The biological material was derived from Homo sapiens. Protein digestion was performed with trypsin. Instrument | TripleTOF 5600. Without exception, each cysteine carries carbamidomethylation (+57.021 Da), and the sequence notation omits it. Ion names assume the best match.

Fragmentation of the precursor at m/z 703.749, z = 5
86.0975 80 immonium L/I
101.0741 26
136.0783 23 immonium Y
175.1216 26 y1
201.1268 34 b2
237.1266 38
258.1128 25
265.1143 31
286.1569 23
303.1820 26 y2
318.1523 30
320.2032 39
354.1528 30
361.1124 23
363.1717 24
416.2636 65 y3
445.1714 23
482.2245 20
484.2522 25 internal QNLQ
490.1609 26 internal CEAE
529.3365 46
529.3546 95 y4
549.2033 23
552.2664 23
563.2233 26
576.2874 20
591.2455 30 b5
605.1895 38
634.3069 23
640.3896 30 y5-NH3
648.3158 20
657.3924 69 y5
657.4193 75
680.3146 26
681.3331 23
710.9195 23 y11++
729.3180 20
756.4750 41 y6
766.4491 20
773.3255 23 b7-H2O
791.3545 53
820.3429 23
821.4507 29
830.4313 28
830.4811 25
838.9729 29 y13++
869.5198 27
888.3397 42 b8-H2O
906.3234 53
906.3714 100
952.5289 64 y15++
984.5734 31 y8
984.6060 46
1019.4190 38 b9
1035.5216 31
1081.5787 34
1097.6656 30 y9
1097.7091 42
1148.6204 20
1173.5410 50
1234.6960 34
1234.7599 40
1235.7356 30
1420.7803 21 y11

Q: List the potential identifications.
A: {"LSTCEAEDIATYEQNLQQWHLDLVQLIQR": 0.99}